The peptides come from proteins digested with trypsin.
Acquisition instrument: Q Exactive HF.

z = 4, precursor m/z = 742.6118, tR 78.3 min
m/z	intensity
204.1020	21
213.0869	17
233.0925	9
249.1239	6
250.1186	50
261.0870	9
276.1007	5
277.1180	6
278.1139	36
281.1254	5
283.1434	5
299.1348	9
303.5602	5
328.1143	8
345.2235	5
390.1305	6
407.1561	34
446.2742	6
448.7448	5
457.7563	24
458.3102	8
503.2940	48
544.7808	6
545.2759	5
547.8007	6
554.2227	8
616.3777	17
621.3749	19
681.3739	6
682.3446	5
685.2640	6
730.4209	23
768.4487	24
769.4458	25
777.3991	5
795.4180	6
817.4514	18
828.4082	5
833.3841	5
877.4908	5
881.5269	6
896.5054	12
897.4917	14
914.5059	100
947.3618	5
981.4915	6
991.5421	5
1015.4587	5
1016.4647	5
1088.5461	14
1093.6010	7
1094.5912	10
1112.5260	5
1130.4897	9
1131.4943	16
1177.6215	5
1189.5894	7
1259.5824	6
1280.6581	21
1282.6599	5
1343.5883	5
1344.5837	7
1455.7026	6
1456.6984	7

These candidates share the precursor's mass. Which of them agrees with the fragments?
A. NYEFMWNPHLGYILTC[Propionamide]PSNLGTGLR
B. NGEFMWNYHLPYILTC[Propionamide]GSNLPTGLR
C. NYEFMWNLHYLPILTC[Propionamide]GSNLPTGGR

(A)

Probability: 99%
Assignments:
345.2235  y3+ +GLR
446.2742  y4+ +T
503.2940  y5+ +G
616.3777  y6+ +L
730.4209  y7+ +N
817.4514  y8+ +S
914.5059  y9+ +P
457.7563  y9++
1088.5461  y10+ +C[Propionamide]
544.7808  y10++
1189.5894  y11+ +T
278.1139  b2+ +NY
407.1561  b3+ +E
554.2227  b4+ +F
685.2640  b5+ +M
833.3841  b13++
261.0870  b2-NH3+
390.1305  b3-NH3+
250.1186  a2+
249.1239  int(EF-CO)
276.1007  int(TC[Propionamide])
277.1180  int(EF)
281.1254  int(PSN-H2O)
299.1348  int(PSN)
681.3739  int(PHLGYI)